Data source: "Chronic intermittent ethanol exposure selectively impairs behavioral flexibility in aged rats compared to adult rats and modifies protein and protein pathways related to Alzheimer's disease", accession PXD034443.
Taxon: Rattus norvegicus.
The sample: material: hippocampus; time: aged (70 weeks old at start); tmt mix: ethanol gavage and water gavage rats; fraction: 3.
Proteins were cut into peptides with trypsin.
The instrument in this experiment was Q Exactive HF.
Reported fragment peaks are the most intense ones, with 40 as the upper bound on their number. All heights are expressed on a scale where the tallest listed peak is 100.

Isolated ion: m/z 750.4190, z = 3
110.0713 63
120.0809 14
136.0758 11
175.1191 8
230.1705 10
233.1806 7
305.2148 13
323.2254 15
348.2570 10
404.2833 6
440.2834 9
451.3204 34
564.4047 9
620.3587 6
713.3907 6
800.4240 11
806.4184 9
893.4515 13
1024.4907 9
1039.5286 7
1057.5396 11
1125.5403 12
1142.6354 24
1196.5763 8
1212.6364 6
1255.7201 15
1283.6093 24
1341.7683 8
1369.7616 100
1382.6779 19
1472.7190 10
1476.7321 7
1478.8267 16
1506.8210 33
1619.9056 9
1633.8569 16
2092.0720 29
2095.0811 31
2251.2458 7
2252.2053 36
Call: (tmtpro)-VDGHSWALSAIDELK(tmtpro)
Match probability: 0.90
Other possibilities: nothing close
Mods: a TMTpro tag on the N-terminus and a TMTpro tag on K15
Elemental formula: C89[13C]14H163N21[15N]4O30
Theoretical neutral mass: 2248.2349 Da
Precursor error: +0.1 ppm
Backbone bonds with an ion: 6 of 14
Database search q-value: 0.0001
Protein: Nuclear pore complex protein Nup155 (Nup155, P37199)
Residues: 453-467
Protein's organism: Rattus norvegicus
Neutral mass: 2248.235 Da
Order not fixed by the main ion series: D2-H4, W6-A7, L8-E13
Fragment ions: y1 = 451.3204, y2 = 564.4047, b1 = 404.2833, b4 = 713.3907, b5 = 800.4240, b7 = 1057.5396, b7-H2O = 1039.5286, imm(H) = 110.0713, intact tag = 305.2148